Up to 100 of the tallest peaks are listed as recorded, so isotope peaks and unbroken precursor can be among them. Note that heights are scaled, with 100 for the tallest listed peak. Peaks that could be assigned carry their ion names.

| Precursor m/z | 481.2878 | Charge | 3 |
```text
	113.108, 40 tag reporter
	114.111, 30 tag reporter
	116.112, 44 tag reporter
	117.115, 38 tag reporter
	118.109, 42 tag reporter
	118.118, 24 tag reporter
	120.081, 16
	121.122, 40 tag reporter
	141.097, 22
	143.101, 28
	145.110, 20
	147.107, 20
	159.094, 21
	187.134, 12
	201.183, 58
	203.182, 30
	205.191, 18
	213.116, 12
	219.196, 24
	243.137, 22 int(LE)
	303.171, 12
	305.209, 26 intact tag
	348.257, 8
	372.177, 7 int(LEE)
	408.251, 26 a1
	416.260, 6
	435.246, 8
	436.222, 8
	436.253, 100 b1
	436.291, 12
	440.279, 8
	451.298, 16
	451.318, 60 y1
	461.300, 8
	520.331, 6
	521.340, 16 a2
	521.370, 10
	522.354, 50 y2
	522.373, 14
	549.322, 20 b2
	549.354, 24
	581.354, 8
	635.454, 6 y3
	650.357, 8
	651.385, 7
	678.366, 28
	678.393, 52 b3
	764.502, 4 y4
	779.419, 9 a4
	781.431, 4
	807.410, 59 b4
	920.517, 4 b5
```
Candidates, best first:
1. (itraq8)-MLEELAK(itraq8) - tentative
2. (itraq8)-MLEEIAK(itraq8) - tentative
Mass alone cannot separate the I and L versions.
Neutral mass: 1440.842 Da

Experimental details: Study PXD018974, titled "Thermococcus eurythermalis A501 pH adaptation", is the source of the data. Species sampled: Thermococcus eurythermalis. Cells lysed in urea/thiourea/CHAPS buffer, reduced, alkylated and acetone-precipitated; trypsin digest; 8-plex iTRAQ labelling; SCX fractionation into 20 fractions; nano-LC C18 reversed-phase, TripleTOF 5600, IDA positive mode. Experimental condition: strain: A501; material: cells; medium: Thermococcales rich medium; time: mid-exponential phase; mixed conditions: pH 4, pH 7 (control), pH 9; genome: CP008887-CP008888. The peptides result from digestion with trypsin. The instrument was TripleTOF 5600.